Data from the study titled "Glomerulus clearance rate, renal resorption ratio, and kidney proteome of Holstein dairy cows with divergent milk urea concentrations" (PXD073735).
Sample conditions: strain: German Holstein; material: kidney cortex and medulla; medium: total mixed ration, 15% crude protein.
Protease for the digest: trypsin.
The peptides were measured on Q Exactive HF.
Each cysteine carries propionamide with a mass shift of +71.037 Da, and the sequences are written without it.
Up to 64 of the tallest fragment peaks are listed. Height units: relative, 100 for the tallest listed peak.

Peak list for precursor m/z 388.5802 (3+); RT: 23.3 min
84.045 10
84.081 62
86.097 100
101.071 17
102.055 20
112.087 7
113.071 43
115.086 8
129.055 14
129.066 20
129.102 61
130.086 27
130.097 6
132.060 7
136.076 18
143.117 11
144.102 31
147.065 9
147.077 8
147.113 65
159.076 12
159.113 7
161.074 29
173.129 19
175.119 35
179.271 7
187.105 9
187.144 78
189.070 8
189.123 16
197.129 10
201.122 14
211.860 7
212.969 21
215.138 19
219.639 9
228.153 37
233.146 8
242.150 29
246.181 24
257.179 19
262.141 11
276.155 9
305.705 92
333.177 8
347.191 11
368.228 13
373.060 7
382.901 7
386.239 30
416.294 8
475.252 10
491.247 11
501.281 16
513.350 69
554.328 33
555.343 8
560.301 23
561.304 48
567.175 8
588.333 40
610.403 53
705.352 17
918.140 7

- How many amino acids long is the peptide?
  A total of 11 residues.

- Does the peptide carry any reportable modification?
  No, nothing to report.

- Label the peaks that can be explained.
  - 86.097: immonium L/I
- 305.705: y5++
- 513.350: y4
- 84.081: immonium K-NH3
- 610.403: y5
- 175.119: y1
- 554.328: b6
- 386.239: b4
- 242.150: b5++
- 257.179: y4++
- 368.228: b4-H2O
- 416.294: y3
- 233.146: b5-H2O++
- 112.087: immonium R-NH3
- 382.901: precursor-NH3+++

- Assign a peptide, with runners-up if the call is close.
  KAVSPAPPIKR [very strong]

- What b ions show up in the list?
  b4, b5 and b6.

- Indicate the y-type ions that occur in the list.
  y1, y3, y4 and y5.